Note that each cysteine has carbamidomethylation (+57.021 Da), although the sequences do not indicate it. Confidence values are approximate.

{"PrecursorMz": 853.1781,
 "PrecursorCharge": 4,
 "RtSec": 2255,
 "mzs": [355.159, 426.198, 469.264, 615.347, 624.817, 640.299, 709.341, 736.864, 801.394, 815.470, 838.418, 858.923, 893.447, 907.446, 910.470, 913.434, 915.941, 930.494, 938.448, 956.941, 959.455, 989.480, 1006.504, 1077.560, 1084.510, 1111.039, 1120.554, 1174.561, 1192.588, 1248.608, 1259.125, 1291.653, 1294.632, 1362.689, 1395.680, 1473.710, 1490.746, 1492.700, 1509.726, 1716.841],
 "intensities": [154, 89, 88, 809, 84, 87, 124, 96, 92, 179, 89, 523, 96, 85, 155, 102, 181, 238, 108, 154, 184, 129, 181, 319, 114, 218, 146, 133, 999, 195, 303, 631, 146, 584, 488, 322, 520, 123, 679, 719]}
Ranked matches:
- AINTGWLHPSINQFNPEQAVDFDTVPNEKK	0.90
Elemental formula: C153H229N41O48; Bond coverage: 12 of 29; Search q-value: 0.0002; Protein's organism: Arabidopsis thaliana; Precursor neutral mass: 3408.683 Da; Order not shown by the fragments: A1-H8, P9-S10, I11-Q13, P16-E17, D21-F22, T24-V25, P26-K30
Peak annotations: 355.159 [int. PEQ]; 426.198 [int. PEQA]; 615.347 [y5]; 736.864 [y13-H2O++]; 801.394 [y14-H2O++]; 815.470 [y7]; 838.418 [b15-H2O++]; 858.923 [y15++]; 893.447 [b8]; 907.446 [y16-NH3++]; 915.941 [y16++]; 930.494 [y8]; 989.480 [y17++]; 1077.560 [b10]; 1174.561 [y10-H2O]; 1192.588 [y10]; 1259.125 [y22++]; 1291.653 [y11]; 1362.689 [y12]; 1473.710 [y13-NH3]; 1490.746 [y13]; 1716.841 [y15]

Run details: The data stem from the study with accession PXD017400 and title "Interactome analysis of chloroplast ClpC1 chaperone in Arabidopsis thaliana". Species of origin: Arabidopsis thaliana. Sample details: material: rosette leaf, StrepTactin affinity eluate. enzyme=trypsin. Instrument = Q Exactive.